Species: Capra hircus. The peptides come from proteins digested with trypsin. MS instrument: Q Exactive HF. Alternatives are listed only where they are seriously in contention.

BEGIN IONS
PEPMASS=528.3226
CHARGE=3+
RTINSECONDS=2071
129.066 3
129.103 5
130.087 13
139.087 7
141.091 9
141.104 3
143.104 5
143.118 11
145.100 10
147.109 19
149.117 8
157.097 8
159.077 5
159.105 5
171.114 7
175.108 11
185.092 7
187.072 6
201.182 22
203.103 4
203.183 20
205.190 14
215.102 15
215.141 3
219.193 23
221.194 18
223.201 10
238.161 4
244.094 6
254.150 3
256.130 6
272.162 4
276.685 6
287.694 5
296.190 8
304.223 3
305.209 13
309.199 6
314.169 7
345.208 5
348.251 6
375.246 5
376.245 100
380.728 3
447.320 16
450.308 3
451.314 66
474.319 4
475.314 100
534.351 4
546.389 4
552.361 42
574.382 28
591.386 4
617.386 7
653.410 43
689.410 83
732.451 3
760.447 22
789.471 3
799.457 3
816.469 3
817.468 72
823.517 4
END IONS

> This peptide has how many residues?
It contains 10 residues.

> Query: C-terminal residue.
It is lysine (K).

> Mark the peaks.
475.31: b2, 376.25: b1, 689.41: b4, 817.47: b6, 451.31: y1, 653.41: y3, 552.36: y2, 574.38: b3, 760.45: b5, 447.32: a2, 215.10: int(VD), 305.21: whole tag, 143.12: int(GI-28), 175.11: int(TT-28), 185.09: int(TT-18), 171.11: int(GI), 314.17: int(VVD), 187.07: int(DA), 276.69: y2(2+), 244.09: int(DAG), 348.25: a1, 159.08: int(DA-28), 203.10: int(TT), 534.35: y2-18, 546.39: a3, 823.52: y5, 799.46: b6-18, 789.47: a6, 732.45: a5, 129.07: int(AG)

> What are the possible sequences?
[iTRAQ8plex]-AVVDAGITTK[iTRAQ8plex], high

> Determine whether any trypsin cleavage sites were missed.
No, none.

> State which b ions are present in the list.
b1, b2, b3, b4, b5 and b6.

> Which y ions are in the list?
y1, y2, y3 and y5.